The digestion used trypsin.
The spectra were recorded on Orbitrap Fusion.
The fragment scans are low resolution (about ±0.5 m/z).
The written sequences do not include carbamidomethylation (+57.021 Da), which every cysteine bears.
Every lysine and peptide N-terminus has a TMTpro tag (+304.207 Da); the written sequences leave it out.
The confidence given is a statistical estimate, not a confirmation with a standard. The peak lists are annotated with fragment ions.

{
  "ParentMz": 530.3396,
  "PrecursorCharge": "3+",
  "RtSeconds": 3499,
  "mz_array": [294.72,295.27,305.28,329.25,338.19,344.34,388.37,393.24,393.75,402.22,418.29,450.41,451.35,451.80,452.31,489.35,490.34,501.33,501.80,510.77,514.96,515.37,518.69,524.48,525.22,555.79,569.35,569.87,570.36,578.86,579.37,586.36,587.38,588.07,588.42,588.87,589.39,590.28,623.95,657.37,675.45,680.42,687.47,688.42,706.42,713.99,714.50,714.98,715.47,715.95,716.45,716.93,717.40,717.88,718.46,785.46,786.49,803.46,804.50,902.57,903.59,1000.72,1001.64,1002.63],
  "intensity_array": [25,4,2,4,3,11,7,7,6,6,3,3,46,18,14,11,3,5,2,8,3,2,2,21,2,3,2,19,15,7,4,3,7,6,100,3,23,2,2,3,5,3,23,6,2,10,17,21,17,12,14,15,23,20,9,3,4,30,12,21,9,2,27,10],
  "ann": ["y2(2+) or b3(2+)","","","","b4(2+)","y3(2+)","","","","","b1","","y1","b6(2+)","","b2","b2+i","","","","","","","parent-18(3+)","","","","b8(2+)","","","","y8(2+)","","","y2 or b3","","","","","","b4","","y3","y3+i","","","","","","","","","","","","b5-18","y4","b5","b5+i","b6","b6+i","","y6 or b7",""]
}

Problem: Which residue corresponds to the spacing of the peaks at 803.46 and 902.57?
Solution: With a residue mass of 99.07, valine (V) matches the gap of 99.11.

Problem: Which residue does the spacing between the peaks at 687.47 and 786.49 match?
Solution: The gap comes to 99.02. The residue that fits is valine (V), residue mass 99.07.

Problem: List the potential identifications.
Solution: LAVSQVVHK
Reliability: secure

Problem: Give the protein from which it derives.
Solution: Serpin domain-containing protein (EGK_18506, A0A5K1UMZ5), residues 377 to 385 (shared; other genes: 1).